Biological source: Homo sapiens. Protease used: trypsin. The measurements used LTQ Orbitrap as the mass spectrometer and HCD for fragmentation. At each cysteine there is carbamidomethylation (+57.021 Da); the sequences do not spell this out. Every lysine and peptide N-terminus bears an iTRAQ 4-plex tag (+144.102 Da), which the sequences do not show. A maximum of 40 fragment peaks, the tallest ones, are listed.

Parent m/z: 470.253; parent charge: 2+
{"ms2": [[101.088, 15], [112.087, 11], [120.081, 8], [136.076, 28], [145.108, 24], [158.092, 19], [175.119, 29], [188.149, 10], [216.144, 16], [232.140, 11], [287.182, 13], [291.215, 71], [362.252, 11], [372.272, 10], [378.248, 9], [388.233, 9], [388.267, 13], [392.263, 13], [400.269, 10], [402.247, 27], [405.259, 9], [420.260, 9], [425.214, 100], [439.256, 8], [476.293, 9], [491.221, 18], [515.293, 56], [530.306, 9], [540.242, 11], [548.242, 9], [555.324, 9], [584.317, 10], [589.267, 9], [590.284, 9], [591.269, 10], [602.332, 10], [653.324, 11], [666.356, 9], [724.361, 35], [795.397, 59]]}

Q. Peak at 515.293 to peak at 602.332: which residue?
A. A gap of 87.039 fits serine (S), residue mass 87.032.

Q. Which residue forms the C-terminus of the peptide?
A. Arginine (R).

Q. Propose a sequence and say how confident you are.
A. AAIDSYR
Confidence in the match: 0.99

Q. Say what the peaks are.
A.
y3 425.214
b4 515.293
y6 724.361
y1 175.119
imm Y 136.076
whole tag 145.108
y1-17 158.092
b1 216.144
b2 287.182
imm R-17 112.087
y5 653.324
y4 540.242
a3 372.272
a1 188.149
b5-18 584.317
b3 400.269
b5 602.332

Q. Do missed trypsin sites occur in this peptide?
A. None were missed.

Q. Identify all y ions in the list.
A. y1, y3, y4, y5 and y6.

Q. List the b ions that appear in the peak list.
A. b1, b2, b3, b4 and b5.

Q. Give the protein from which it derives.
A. Tenascin (TNC, P24821), residues 918 to 924.